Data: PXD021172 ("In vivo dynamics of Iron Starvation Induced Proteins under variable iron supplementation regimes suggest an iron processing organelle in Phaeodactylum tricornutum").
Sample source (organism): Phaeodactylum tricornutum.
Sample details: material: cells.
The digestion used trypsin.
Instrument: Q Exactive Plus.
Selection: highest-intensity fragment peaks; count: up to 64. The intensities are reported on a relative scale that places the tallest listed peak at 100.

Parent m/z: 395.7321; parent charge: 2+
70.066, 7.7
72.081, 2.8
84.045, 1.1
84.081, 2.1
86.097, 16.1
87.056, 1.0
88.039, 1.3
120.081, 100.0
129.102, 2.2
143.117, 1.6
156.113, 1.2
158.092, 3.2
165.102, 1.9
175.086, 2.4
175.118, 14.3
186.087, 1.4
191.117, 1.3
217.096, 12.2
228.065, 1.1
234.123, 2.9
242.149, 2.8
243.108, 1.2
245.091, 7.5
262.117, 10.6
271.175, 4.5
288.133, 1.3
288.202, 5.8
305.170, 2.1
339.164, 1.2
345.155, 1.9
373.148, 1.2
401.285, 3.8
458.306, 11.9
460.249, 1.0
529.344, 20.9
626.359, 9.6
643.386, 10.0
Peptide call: FNAGLLR
Assignment confidence: very high, 99%
Mods: none | Elemental formula: C36H59N11O9 | Calculated monoisotopic mass: 789.4497 Da | Intensity explained: 83% | Bond coverage: 6 of 6 | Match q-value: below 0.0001 | Residues the ladder does not order: none
Peak identities: 86.097 [imm(L/I)] | 87.056 [imm(N)] | 120.081 [imm(F)] | 158.092 [y1-NH3] | 175.118 [y1] | 186.087 [NA internal] | 234.123 [a2] | 242.149 [AGL internal] | 243.108 [NAG internal] | 245.091 [b2-NH3] | 262.117 [b2] | 271.175 [y2-NH3] | 288.202 [y2] | 373.148 [b4-NH3] | 401.285 [y3] | 458.306 [y4] | 529.344 [y5] | 626.359 [y6-NH3] | 643.386 [y6]